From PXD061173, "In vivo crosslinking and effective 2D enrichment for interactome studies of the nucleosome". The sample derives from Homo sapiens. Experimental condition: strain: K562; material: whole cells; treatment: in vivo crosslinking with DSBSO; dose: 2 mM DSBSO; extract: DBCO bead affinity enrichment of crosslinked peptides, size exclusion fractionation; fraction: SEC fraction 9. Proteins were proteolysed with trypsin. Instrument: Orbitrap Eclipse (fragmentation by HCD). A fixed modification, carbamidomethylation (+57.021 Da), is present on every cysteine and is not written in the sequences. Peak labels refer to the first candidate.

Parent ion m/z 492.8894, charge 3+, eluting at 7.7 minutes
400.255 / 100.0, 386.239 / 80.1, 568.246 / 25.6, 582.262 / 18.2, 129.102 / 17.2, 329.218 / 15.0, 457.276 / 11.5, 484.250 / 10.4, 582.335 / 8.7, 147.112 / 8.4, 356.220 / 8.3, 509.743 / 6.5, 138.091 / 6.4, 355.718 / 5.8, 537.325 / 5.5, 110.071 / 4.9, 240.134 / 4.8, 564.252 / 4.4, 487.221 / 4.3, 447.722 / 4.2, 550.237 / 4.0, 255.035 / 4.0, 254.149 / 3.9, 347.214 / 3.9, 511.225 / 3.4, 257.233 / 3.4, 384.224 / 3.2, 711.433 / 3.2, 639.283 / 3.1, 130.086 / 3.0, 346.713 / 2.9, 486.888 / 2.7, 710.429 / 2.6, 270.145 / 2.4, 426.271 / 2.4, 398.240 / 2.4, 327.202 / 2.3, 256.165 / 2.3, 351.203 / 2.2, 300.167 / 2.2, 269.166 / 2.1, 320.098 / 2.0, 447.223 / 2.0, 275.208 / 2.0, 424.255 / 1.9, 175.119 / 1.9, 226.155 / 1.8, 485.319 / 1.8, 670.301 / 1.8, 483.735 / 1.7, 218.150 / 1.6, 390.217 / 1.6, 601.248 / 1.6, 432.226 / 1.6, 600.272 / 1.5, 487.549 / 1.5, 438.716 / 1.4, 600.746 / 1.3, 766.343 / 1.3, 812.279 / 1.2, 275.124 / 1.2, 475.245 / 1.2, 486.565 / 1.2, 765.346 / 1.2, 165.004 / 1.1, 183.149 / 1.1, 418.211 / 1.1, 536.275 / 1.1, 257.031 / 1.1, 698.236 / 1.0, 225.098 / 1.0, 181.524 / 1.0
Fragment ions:
175.119: y1
537.325: y4
269.166: y4++
390.217: y7++
670.301: y12++
225.098: b2
698.236: b6
812.279: b8
486.888: prec-H2O+++
110.071: immonium H
487.221: prec-H2O+++ isotope
Candidate peptides:
1) HSDENDGGQPHKR [90%]
Modifications: none
Formula: C58H89N23O23
Explained intensity: 6%
Backbone bonds with an ion: 6 of 12
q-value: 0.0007
Order not fixed by the main ion series: D3-D6, P10-K12